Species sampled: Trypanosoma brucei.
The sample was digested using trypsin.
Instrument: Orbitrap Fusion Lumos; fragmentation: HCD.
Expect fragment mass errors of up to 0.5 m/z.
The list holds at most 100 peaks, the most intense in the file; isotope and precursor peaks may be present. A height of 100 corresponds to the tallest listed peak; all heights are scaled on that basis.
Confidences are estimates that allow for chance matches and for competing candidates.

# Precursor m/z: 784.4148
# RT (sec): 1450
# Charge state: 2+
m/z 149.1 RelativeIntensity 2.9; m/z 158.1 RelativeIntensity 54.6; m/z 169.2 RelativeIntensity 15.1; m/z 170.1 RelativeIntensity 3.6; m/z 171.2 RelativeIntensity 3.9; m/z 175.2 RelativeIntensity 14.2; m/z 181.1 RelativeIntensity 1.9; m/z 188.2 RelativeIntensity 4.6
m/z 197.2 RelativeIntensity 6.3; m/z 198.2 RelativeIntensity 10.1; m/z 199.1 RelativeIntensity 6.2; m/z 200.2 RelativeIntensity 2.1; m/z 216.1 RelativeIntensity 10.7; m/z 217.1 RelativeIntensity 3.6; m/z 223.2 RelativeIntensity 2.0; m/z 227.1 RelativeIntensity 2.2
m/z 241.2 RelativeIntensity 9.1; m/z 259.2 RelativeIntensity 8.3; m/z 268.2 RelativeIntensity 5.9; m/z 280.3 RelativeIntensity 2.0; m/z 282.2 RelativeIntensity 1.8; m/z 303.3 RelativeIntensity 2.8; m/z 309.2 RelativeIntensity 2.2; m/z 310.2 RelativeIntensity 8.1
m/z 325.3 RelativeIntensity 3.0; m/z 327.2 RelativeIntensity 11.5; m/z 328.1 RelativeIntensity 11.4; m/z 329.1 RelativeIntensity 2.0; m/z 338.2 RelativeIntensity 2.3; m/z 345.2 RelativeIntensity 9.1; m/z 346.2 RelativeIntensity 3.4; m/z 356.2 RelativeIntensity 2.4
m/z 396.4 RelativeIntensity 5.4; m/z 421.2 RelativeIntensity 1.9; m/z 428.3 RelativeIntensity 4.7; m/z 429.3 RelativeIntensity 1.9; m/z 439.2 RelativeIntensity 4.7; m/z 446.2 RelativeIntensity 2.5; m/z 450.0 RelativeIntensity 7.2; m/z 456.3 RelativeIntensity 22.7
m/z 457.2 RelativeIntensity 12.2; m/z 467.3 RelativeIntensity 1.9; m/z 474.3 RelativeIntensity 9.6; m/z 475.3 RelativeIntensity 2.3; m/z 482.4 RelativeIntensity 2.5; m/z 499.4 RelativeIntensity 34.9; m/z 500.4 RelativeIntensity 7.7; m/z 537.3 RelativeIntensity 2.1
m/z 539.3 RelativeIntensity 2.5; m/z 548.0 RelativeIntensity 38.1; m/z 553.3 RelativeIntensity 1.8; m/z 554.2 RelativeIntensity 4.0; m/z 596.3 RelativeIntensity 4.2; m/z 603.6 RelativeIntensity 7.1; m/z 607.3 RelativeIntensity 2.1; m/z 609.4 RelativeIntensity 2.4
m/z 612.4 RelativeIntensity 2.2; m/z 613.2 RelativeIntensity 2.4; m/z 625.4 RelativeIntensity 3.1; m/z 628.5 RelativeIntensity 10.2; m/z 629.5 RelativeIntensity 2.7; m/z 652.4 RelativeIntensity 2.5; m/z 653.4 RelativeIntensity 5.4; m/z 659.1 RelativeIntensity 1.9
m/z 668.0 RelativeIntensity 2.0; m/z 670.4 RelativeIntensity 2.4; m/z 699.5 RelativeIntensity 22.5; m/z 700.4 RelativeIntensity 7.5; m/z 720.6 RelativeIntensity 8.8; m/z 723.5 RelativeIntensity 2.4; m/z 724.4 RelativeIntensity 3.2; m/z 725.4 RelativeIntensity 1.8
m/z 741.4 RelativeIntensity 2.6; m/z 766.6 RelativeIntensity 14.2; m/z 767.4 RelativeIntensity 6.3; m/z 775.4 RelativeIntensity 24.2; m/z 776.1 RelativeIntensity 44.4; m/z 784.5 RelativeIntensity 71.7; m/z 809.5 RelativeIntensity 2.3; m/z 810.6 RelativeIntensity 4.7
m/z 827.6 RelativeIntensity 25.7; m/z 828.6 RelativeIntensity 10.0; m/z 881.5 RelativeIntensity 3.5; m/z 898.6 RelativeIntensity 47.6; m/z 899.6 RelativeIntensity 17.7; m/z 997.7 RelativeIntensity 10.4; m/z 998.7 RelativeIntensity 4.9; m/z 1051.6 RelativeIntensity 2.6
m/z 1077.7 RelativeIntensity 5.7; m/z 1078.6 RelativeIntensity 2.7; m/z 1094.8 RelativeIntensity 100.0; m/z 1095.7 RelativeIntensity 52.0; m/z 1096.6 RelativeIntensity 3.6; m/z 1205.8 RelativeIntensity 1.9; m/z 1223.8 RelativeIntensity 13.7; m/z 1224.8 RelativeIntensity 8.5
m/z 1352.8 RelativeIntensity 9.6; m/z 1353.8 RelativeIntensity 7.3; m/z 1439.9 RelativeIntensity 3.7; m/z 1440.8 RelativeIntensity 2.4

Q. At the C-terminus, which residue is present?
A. R, arginine.

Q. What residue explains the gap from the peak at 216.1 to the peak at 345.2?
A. gap=129.1; residue=glutamate (E); residue mass=129.0

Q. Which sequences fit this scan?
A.
  QSEEPVAQAEPVKR | 0.99

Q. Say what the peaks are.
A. y1-NH3+ at 158.1 | y1+ at 175.2 | a2+ at 188.2 | b2-H2O+ at 198.2 | b2+ at 216.1 | y2+ at 303.3 | b3-H2O+ at 327.2 | b3+ at 345.2 | a4+ at 446.2 | y8++ at 450.0 | b4-H2O+ at 456.3 | b4+ at 474.3 | b4+ M+1 at 475.3 | y4-NH3+ at 482.4 | y4+ at 499.4 | y4+ M+1 at 500.4 | y10++ at 548.0 | b5-NH3+ at 554.2 | y11++ at 612.4 | y5+ at 628.5 | y5+ M+1 at 629.5 | b6-H2O+ at 652.4 | b6-NH3+ at 653.4 | b6+ at 670.4 | y6+ at 699.5 | y6+ M+1 at 700.4 | y13++ at 720.6 | b7-H2O+ at 723.5 | b7-NH3+ at 724.4 | b7-NH3+ M+1 at 725.4 | b7+ at 741.4 | prec-H2O++ at 775.4 | y7-H2O+ at 809.5 | y7-NH3+ at 810.6 | y7+ at 827.6 | y7+ M+1 at 828.6 | y8-NH3+ at 881.5 | y8+ at 898.6 | y8+ M+1 at 899.6 | y9+ at 997.7 | y9+ M+1 at 998.7 | b10-H2O+ at 1051.6 | y10-NH3+ at 1077.7 | y10-NH3+ M+1 at 1078.6 | y10+ at 1094.8 | y10+ M+1 at 1095.7 | y11-H2O+ at 1205.8 | y11+ at 1223.8 | y11+ M+1 at 1224.8 | y12+ at 1352.8 | y12+ M+1 at 1353.8 | y13+ at 1439.9 | y13+ M+1 at 1440.8

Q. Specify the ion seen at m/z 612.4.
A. The ion at m/z 612.4 is y11++, corresponding to the last 11 residues (EPVAQAEPVKR), charge 2+.

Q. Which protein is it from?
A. Archaic translocase outer mitochondrial membrane 40 (Tb09.211.1240, Q38E31), residues 10 to 23.

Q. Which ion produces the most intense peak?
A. Peak m/z 1094.8 -> y10+: the last 10 residues (PVAQAEPVKR), charge 1+.